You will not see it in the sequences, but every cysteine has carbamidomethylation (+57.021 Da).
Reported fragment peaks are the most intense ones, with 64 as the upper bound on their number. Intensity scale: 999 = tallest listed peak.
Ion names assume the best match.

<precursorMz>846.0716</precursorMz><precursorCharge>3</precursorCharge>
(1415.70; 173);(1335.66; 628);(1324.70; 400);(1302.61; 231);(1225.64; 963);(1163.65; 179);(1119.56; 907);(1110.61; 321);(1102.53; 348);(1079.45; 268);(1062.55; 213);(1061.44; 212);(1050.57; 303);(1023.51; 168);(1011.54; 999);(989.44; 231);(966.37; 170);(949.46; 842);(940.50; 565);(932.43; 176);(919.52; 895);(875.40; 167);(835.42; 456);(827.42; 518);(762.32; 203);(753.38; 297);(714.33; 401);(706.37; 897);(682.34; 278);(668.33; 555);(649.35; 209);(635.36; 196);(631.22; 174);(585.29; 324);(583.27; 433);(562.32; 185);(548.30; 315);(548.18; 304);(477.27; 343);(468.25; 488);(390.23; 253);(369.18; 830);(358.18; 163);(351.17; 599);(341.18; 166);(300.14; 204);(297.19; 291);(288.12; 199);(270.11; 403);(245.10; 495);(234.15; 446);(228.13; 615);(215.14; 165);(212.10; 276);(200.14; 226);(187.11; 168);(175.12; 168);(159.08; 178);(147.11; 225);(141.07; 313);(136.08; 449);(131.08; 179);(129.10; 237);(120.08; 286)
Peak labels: 120.08 (imm F), 129.10 (y1-H2O), 131.08 (a2), 136.08 (imm Y), 141.07 (b2-H2O), 147.11 (y1), 159.08 (b2), 187.11 (y3-NH3 2+), 270.11 (b3-H2O), 288.12 (b3), 390.23 (y3), 562.32 (y5), 919.52 (y8), 1050.57 (y9), 1163.65 (y10)
Plausible peptides:
1) GTELEYMEYEQLMPFLTADKK 90%
Elemental formula: C114H174N24O37S2
Theoretical neutral mass: 2535.1913 Da
Error: +0.7 ppm
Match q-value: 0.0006
Neutral mass: 2535.193 Da
Order taken from the database: G1-T2, L4-Q11, P14-L16, T17-A18, D19-K20
Likely also present: VSM[Oxidation]PGMMDTILNLGLNEGTASGVSK, 3+, precursor 846.75. Ions: 234.15 (y2), 477.27 (y5), 548.30 (y6), 649.35 (y7), 706.37 (y8), 835.42 (y9), 949.46 (y10), 966.37 (b9), 1079.45 (b10), 1119.56 (y12)

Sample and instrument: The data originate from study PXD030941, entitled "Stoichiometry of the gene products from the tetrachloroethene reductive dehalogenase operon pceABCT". The sample was sourced from Dehalobacter restrictus. The digest was prepared with trypsin. Spectra were recorded on Orbitrap Exploris 480 using HCD fragmentation.